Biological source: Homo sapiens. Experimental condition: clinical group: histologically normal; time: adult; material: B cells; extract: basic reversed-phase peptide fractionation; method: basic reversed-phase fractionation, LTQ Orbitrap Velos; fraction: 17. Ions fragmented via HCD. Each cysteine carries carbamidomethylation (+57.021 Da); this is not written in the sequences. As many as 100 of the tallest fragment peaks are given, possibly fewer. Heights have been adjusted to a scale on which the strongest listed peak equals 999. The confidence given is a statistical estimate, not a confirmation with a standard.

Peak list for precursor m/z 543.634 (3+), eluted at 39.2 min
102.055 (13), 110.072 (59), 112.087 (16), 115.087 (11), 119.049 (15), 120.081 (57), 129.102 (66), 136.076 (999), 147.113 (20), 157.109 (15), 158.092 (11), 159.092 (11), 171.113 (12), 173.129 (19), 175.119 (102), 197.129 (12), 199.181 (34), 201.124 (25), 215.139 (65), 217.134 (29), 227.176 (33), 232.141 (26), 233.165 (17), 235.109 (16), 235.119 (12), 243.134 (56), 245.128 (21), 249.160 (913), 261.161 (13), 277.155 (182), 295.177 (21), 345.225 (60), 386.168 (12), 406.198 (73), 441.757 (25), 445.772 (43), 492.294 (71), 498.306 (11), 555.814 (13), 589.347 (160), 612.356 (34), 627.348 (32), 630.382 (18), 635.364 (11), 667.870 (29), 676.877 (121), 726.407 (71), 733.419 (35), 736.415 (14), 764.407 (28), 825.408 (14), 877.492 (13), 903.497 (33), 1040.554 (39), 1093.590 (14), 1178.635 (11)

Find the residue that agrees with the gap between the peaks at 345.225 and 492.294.
With a residue mass of 147.068, phenylalanine (F) matches the gap of 147.069.

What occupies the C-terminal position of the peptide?
Arginine (R)

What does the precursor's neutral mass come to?
1627.880 Da [(m/z − 1.00728) × 3].

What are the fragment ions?
175.119 (y1+ +R) | 232.141 (y2+ +G) | 345.225 (y3+ +L) | 492.294 (y4+ +F) | 589.347 (y5+ +P) | 295.177 (y5++) | 726.407 (y6+ +H) | 441.757 (y7++ +R) | 555.814 (y9++ +LD) | 612.356 (y10++ +I) | 676.877 (y11++ +E) | 733.419 (y12++ +I) | 277.155 (b2+ +YI) | 406.198 (b3+ +E) | 903.497 (b7+) | 1040.554 (b8+ +H) | 157.109 (y1-H2O+) | 158.092 (y1-NH3+) | 1093.590 (y9-NH3+) | 667.870 (y11-H2O++) | 249.160 (a2+) | 171.113 (LG internal) | 199.181 (IL-CO internal) | 215.139 (IE-CO internal) | 217.134 (PF-CO internal) | 227.176 (IL internal) | 233.165 (FL-CO internal) | 235.119 (HP internal) | 243.134 (IE internal) | 245.128 (PF internal) | 261.161 (FL internal) | 498.306 (ILDR internal) | 102.055 (E immonium) | 110.072 (H immonium) | 112.087 (R-NH3 immonium) | 120.081 (F immonium) | 136.076 (Y immonium)

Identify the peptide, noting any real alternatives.
YIEILDRHPFLGR (prob. 99%)

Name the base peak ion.
The signal at m/z 136.076 corresponds to Y immonium, namely the immonium ion of tyrosine.